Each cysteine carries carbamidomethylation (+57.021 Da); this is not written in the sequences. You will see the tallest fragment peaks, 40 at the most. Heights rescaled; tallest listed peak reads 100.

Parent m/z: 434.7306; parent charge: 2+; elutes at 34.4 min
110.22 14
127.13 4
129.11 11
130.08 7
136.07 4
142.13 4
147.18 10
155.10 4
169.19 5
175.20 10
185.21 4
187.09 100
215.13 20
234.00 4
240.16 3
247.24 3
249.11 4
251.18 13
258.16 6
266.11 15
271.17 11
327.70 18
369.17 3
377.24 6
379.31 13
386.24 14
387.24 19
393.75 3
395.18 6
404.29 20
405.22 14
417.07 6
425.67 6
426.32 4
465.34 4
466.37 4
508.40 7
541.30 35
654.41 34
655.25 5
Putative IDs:
#1 DVLHQEK: firm, 99%
Modified residues: none | Chemical formula: C37H61N11O13 | Calculated monoisotopic mass: 867.4450 Da | Cleavages seen: 5 of 6 | From protein: ribonuclease H (SPN3US_0207, G5DEV0) | Position in protein: 387-393 | Taxon: Salmonella phage | Observed mass: 867.447 Da | Order not shown by the fragments: Q5-E6
Ion assignments:
m/z 187.09: a2
m/z 541.30: y4
m/z 654.41: y5
m/z 215.13: b2
m/z 404.29: y3
m/z 387.24: y3-NH3
m/z 327.70: y5 2+
m/z 386.24: y3-H2O
m/z 110.22: immonium H
m/z 129.11: y1-H2O
m/z 271.17: y4 2+
m/z 147.18: y1
m/z 258.16: y2-H2O
m/z 377.24: y6 2+
m/z 655.25: y5 isotope
m/z 465.34: b4

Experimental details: Species of origin: Salmonella phage SPN3US. Conditions of this sample: material: cells; medium: M9CA medium with glucose. Protease: trypsin. The data come from Orbitrap Fusion Lumos. MS2 resolution: low (0.5 m/z tolerance).